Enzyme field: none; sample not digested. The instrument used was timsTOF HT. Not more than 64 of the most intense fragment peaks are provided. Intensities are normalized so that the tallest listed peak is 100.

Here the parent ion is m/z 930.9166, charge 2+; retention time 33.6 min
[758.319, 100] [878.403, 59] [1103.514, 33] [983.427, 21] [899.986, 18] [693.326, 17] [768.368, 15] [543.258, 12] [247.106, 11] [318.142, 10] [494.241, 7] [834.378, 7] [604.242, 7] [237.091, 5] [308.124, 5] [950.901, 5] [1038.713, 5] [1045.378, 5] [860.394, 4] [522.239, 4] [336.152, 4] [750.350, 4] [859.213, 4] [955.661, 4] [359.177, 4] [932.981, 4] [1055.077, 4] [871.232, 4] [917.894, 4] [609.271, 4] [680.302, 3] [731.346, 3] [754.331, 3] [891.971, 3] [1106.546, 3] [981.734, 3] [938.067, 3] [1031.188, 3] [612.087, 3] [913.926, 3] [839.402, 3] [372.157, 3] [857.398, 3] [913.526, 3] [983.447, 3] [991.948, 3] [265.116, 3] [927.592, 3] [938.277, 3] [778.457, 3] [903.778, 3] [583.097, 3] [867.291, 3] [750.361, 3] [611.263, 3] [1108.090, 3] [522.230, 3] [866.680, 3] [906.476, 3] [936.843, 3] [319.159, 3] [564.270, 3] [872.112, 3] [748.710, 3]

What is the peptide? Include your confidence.
YTAPPYGQPQPGFGYSM - very high

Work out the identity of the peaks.
| m/z | ion |
|---|---|
| 237.09 | y2 |
| 247.11 | b2-H2O |
| 265.12 | b2 |
| 308.12 | GYS internal |
| 318.14 | b3-H2O |
| 336.15 | b3 |
| 543.26 | PPYGQ internal |
| 604.24 | y5 |
| 609.27 | PGFGYS internal |
| 693.33 | b6 |
| 750.35 | b7 |
| 758.32 | y7 |
| 860.39 | b8-H2O |
| 878.40 | b8 |
| 983.43 | y9 |
| 1103.51 | b10 |

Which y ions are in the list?
y2, y5, y7 and y9.

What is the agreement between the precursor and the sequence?
theoretical_mz=930.9167; error=-0.1 ppm.

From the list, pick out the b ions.
b2, b3, b6, b7, b8 and b10.

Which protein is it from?
Clathrin heavy chain 1 (Cltc, Q68FD5), residues 1659 to 1675 (not unique: other genes encoding it, 1).